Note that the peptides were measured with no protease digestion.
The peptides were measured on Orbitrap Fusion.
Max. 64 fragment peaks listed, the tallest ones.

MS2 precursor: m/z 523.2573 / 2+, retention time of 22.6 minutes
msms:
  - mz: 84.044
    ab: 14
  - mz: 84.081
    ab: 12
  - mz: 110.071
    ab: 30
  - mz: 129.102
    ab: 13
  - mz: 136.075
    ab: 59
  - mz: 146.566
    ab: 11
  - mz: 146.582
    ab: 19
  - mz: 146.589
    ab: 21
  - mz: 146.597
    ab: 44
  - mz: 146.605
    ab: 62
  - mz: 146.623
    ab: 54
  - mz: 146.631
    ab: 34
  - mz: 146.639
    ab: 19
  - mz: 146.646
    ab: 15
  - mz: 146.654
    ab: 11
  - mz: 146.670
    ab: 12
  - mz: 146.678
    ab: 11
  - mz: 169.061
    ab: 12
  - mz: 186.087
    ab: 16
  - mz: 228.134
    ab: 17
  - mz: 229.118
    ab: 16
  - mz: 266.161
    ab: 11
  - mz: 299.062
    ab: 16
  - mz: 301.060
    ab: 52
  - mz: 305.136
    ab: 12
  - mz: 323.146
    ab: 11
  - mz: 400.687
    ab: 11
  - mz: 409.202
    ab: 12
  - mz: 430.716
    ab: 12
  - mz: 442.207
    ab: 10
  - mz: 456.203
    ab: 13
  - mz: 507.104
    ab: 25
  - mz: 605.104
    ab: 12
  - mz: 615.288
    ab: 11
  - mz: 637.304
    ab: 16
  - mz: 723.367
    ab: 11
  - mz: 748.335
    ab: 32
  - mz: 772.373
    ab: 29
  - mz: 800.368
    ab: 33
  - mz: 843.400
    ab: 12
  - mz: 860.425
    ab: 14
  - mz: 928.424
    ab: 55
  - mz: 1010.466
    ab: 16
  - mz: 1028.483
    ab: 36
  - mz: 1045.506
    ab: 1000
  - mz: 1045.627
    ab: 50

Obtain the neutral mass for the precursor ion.
M = (m/z − 1.00728) × 2 = 1044.500 Da.

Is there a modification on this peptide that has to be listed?
No, nothing to report.

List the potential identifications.
* GQHKDAYQV (confidence 99%)

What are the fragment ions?
y6+ 723.37 | y7+ 860.43 | y7++ 430.72 | b2+ 186.09 | b3+ 323.15 | b6+ 637.30 | b7+ 800.37 | b7++ 400.69 | b8+ 928.42 | y2-H2O+ 228.13 | y2-NH3+ 229.12 | y7-NH3+ 843.40 | b2-NH3+ 169.06 | b3-H2O+ 305.14 | b8-NH3++ 456.20 | a7+ 772.37 | prec+ 1045.51 | Imm-Q-NH3 84.04 | Imm-K-NH3 84.08 | Imm-H 110.07 | Imm-Y 136.08

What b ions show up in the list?
b2, b3, b6, b7 and b8.

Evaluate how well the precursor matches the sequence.
The expected m/z is 523.2567, making the error +1.1 ppm.